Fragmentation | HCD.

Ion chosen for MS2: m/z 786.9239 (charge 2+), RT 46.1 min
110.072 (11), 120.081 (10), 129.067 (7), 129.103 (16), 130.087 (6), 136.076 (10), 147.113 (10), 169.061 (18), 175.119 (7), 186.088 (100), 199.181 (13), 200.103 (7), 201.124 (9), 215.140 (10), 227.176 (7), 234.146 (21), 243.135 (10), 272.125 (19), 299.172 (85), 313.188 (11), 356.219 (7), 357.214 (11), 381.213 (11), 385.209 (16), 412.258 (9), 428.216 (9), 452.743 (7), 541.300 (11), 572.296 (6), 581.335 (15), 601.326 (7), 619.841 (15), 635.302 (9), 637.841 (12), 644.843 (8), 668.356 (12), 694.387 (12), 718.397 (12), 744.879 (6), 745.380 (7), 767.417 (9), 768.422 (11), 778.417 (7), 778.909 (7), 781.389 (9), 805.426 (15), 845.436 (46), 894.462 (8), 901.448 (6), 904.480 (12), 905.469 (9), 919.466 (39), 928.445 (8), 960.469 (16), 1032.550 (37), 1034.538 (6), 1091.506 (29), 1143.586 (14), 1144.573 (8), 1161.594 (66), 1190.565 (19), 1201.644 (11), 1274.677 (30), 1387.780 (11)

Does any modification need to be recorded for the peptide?
Nope.

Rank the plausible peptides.
- GQLIEINSHSLFSK (99%)

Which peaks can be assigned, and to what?
imm H (110.07), imm F (120.08), y1-H2O (129.10), y1-NH3 (130.09), y1 (147.11), b2-NH3 (169.06), b2 (186.09), int LI-CO (199.18), int SL (201.12), int IE-CO (215.14), int LI (227.18), y2 (234.15), int IE (243.14), b3 (299.17), int LIE (356.22), y3 (381.21), b4 (412.26), b5 (541.30), y10-H2O++ (572.30), y5 (581.34), y11++ (637.84), y12++ (694.39), y6 (718.40), b7 (768.42), precursor-NH3++ (778.42), y7 (805.43), y8-H2O (901.45), y8 (919.47), y9 (1032.55), y10-H2O (1143.59), y10-NH3 (1144.57), y10 (1161.59), y11 (1274.68)

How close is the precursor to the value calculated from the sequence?
The m/z calculates to 786.9227, so the error is +1.6 ppm.